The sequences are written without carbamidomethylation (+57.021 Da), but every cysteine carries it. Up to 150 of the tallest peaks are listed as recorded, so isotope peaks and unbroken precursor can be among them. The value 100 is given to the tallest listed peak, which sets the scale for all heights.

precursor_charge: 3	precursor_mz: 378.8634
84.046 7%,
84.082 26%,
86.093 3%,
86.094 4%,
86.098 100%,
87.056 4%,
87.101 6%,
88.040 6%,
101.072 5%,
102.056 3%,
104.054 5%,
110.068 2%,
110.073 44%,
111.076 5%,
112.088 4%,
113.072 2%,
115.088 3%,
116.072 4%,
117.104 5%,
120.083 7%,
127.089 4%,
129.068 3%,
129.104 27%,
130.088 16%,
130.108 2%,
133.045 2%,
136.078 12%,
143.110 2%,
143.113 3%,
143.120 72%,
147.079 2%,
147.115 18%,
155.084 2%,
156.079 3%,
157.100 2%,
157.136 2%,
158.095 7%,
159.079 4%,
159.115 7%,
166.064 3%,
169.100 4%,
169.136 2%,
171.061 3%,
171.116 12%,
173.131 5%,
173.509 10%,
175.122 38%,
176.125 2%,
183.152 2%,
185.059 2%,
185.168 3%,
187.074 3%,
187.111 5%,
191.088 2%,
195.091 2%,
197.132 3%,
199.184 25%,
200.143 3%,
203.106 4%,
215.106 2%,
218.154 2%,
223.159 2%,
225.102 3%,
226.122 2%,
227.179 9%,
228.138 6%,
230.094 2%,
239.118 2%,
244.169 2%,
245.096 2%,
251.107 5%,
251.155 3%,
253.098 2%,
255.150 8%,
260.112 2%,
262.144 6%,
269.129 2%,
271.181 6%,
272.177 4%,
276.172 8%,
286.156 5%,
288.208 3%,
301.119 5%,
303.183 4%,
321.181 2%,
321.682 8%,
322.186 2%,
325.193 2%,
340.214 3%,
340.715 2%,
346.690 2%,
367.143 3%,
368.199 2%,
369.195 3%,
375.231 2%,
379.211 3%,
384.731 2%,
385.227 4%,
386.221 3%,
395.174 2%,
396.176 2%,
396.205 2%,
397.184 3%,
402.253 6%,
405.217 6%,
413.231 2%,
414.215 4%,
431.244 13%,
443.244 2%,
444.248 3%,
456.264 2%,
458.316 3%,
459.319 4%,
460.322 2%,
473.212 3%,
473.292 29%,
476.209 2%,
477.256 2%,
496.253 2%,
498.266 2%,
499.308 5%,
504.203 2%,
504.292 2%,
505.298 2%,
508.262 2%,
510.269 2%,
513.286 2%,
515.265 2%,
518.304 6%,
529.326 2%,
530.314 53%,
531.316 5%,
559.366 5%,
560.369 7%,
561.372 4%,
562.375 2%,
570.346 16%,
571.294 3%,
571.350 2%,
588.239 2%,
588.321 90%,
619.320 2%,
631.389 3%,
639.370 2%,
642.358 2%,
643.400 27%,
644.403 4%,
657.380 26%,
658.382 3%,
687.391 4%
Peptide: DNHHLLETR (good)
PTMs: none; Theoretical neutral mass: 1133.5578 Da; Mass error: +9.3 ppm; Share of listed intensity explained: 24%; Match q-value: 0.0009; Protein's organism: Saccharomyces cerevisiae; Observed mass: 1133.568 Da
Ion assignments:
- 84.05: Imm-E-H2O
- 86.10: Imm-L/I
- 87.06: Imm-N
- 87.10: Imm-L/I M+1
- 88.04: a1
- 102.06: Imm-E
- 110.07: Imm-H
- 111.08: Imm-H M+1
- 112.09: Imm-R-NH3
- 158.10: y1-NH3
- 175.12: y1
- 176.13: y1 M+1
- 276.17: y2
- 367.14: b3
- 384.73: y6 2+
- 405.22: y3
- 476.21: a4
- 504.20: b4
- 518.30: y4
- 631.39: y5
Probable second peptide in the scan: AVDANLR, 2+, precursor 379.72. Ions: b2 171.12, y2 288.21, y3 402.25, y4 473.29, y5 588.32, y6 687.39

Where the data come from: The material is from Saccharomyces cerevisiae. Recorded for this sample: method: nano C18 LC, Orbitrap Fusion DDA, label-free. The peptides result from digestion with trypsin. Acquired with HCD fragmentation.